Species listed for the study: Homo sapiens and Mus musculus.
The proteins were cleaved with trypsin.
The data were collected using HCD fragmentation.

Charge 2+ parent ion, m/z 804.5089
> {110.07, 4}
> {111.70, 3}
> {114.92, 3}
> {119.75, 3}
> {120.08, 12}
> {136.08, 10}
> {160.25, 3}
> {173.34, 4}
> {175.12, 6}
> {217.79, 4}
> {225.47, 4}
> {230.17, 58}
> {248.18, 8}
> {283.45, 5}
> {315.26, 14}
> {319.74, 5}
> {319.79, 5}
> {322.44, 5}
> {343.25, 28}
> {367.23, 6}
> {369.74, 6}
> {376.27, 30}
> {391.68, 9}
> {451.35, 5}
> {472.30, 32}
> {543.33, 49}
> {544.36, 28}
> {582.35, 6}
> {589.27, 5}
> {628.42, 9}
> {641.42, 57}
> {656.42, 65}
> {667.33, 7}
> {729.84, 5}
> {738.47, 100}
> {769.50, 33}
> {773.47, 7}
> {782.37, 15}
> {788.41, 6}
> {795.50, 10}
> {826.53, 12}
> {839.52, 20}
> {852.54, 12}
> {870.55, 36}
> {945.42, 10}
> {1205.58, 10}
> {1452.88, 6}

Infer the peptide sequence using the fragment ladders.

In neutral form, the 2+ precursor at m/z 804.5089 has a mass of 1607.003 Da.

With water plus a proton (19.018) as the starting point, the y ladder from the C-terminus reads:
y1 376.27: +357.25 = K(+229.16)
y3 544.36: +168.09 = perhaps A + P (order unknown)
y4 641.42: +97.06 = P
y5 738.47: +97.05 = P
y6 839.52: +101.05 = T
Subtracting the last y ion from MH+: 768.49 = an open gap

b ions read from the N-terminal end; the starting point is a proton (1.007):
b1 343.25: +342.24 = L/I with the terminal +229.16
b2 472.30: +129.05 = E
b3 543.33: +71.03 = A
b4 656.42: +113.09 = L/I
b5 769.50: +113.08 = L/I
b6 870.55: +101.05 = T

From these steps alone: (+229.16)-LEALLTPP[gap 168.09]K(+229.16). Each L may be isoleucine.

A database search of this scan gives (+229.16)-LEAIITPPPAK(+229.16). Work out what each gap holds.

168.09 = PA (calculated 168.090)
Calculated mass 1607.006 Da; observed 1607.003 Da.

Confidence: high, 99%
Identified fragments: 230.17 whole tag, 315.26 a1+, 343.25 b1+, 369.74 y5++, 376.27 y1+, 472.30 b2+, 543.33 b3+, 544.36 y3+, 628.42 a4+, 641.42 y4+, 656.42 b4+, 738.47 y5+, 769.50 b5+, 795.50 prec-H2O++, 839.52 y6+, 852.54 b6-H2O+, 870.55 b6+